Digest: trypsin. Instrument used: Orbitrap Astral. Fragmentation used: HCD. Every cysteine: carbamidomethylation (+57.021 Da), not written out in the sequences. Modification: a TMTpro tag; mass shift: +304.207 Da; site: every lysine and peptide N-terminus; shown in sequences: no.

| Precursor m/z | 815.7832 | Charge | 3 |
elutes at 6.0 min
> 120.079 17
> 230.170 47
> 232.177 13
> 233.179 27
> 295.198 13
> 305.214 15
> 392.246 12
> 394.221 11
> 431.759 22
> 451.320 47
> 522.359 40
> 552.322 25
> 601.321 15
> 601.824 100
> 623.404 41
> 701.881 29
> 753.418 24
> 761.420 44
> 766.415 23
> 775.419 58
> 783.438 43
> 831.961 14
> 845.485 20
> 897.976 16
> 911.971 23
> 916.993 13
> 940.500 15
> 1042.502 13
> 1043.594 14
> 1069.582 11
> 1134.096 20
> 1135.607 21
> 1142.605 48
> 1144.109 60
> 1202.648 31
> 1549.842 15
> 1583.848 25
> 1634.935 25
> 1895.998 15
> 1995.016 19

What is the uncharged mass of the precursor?
2444.328 Da. Working: subtract the proton mass 1.00728 from the m/z, then multiply by 3.

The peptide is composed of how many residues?
17 residues long.

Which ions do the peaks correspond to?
[(451.320, "y1+"), (522.359, "y2+"), (623.404, "y3+"), (783.438, "y4+"), (1043.594, "y6+"), (1583.848, "y12+"), (392.246, "b1+"), (431.759, "b5++"), (1202.648, "b9+"), (601.824, "b9++"), (701.881, "b11++"), (1549.842, "b12+"), (775.419, "b12++"), (831.961, "b13++"), (911.971, "b14++"), (1995.016, "b16+"), (766.415, "y4-NH3+"), (845.485, "b5-NH3+"), (120.079, "imm F"), (305.214, "whole tag")]

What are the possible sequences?
SQSVRPGADVTFICTAK 0.99

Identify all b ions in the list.
b1, b5, b9, b11, b12, b13, b14 and b16.

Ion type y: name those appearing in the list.
y1, y2, y3, y4, y6 and y12.

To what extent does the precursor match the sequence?
The calculated m/z is 815.7854, so the error is -2.7 ppm.